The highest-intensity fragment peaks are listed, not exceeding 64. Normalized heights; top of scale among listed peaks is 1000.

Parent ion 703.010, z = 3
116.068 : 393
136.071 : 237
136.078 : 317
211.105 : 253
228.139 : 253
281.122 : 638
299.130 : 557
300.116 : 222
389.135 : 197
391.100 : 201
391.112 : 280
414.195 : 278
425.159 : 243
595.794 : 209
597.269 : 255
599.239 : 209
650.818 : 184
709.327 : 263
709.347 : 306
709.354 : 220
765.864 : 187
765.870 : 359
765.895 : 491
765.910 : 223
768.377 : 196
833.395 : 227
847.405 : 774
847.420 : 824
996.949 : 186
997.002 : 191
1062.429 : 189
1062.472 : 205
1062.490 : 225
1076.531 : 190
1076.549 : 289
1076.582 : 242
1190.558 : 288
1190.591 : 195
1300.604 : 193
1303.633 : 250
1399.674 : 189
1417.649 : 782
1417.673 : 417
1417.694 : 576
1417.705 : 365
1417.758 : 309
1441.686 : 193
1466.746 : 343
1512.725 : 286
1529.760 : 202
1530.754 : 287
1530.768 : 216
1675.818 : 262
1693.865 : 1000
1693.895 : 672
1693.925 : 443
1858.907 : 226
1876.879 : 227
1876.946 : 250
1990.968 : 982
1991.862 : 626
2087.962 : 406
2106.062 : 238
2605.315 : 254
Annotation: y1 +P = 116.07; y4 +PSN = 414.20; b2 +VQ = 228.14; b9 = 1076.55; b12 +PED = 1417.67; b12^2 = 709.35; b13 +I = 1530.75; b13^2 = 765.87; b14 +Y = 1693.87; b14^2 = 847.42; y3-H2O = 299.13; y3-NH3 = 300.12; y17-NH3 = 1990.97; b2-NH3 = 211.11; b12-H2O = 1399.67; b13-H2O = 1512.73; b14-H2O = 1675.82; imm Y = 136.08
Ranking:
1. VQKGEYRTNPEDIYPSNP: 90%
Molecular formula: C92H139N25O32
Monoisotopic mass: 2106.0018 Da
Share of listed intensity explained: 35%
Bond coverage: 6 of 17
Protein: CD44 antigen (CD44, P16070)
Measured neutral mass: 2106.008 Da
Residues the ladder does not order: V1-Q2, K3-N9, P10-D12, P15-N17

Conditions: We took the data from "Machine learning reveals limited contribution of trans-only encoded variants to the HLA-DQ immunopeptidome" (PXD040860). Taxonomy: Homo sapiens. Recorded for this sample: run type: fraction series; strain: IHW09093; material: HLA-homozygous B lymphoblastoid cells; medium: RPMI with 15% fetal bovine serum and sodium pyruvate; extract: HLA-DQ-bound peptides (SPVL3 antibody affinity eluate); fraction: RP-HPLC fraction 19. The peptides were analyzed without enzymatic digestion. MS/MS acquired on TripleTOF 5600.